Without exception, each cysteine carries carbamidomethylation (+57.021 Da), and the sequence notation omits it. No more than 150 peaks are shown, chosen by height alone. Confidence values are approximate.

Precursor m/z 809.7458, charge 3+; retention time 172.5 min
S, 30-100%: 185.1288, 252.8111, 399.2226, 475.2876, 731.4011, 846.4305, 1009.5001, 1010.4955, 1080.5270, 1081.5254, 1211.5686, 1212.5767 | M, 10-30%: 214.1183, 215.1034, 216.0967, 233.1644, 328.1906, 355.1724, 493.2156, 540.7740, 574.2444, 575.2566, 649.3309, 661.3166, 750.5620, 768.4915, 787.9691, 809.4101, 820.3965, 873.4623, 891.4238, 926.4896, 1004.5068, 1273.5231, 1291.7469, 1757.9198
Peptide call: AIVDIVDFMVIMAYDQQSQIK
Confidence in the match: confident, 99%
PTMs: none
Elemental formula: C109H175N25O33S2
Calculated monoisotopic mass: 2426.2226 Da
Precursor error: -2.9 ppm
Share of listed intensity explained: 64%
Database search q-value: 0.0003
Protein's organism: Nematostella vectensis
Measured neutral mass: 2426.216 Da
Order not shown by the fragments: A1-I2, V3-D4, I5-F8, V10-I11, S18-K21
Interpreted peaks: 475.2876 y4, 731.4011 y6, 846.4305 y7, 1009.5001 y8, 1080.5270 y9, 540.7740 y9²⁺, 1211.5686 y10, 185.1288 b2, 399.2226 b4, 873.4623 b8, 1004.5068 b9, 215.1034 VD internal, 216.0967 QS internal, 1010.4955 y8 13C, 1081.5254 y9 13C, 1212.5767 y10 13C

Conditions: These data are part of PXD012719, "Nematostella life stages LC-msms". The biological source of the sample is Nematostella vectensis. The protease used was trypsin. Spectra were acquired by HCD fragmentation; the instrument was Q Exactive.